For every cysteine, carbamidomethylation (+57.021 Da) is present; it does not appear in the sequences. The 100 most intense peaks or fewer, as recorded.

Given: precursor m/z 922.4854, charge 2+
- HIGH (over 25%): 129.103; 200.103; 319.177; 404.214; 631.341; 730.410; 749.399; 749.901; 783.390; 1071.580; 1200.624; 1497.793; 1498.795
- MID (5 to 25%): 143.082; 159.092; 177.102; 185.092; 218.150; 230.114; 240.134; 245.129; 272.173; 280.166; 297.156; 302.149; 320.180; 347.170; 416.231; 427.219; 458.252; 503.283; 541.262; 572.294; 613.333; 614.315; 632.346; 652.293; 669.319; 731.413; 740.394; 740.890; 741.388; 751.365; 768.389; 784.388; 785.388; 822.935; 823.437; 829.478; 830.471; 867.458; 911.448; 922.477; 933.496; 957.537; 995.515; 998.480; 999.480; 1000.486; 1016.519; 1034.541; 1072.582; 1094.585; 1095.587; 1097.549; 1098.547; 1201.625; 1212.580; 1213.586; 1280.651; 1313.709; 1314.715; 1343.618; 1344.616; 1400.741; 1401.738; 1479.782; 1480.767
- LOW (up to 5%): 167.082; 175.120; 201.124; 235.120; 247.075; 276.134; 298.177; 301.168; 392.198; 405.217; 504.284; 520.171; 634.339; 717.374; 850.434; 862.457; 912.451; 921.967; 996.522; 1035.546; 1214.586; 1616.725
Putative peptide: AAGFPSLENQVVQVGEKA (confident)
Modified residues: none
Formula: C81H130N22O27
Theoretical neutral mass: 1842.9476 Da
Precursor mass error: +4.7 ppm
Matched intensity: 56%
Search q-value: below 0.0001
Protein's organism: Photorhabdus laumondii
Peaks accounted for:
b2	143.082
PS-H2O internal	167.082
PS internal	185.092
b3	200.103
y2-NH3	201.124
y2	218.150
FP internal	245.129
AGF internal	276.134
PSL-H2O internal	280.166
PSL internal	298.177
GFP internal	302.149
a4	319.177
a4 isotope	320.180
b4	347.170
y4	404.214
y4 isotope	405.217
PSLE internal	427.219
y5	503.283
y5 isotope	504.284
PSLEN internal	541.262
y6-H2O	613.333
y6-NH3	614.315
y6	631.341
y6 isotope	632.346
PSLENQ internal	669.319
y7	730.410
y7 isotope	731.413
y14-H2O++	740.394
y14-NH3++	740.890
y14-NH3++ isotope	741.388
y14++	749.399
y14++ isotope	749.901
y15++	822.935
y15++ isotope	823.437
y8	829.478
y8 isotope	830.471
p++	922.477
y9	957.537
y10	1071.580
y10 isotope	1072.582
y11	1200.624
y11 isotope	1201.625
y12	1313.709
y12 isotope	1314.715
y13	1400.741
y13 isotope	1401.738

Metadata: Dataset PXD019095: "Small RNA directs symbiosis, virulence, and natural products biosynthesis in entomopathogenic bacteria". The origin of the sample is Photorhabdus laumondii. The proteins underwent trypsin digestion. Note that the instrument was Q Exactive.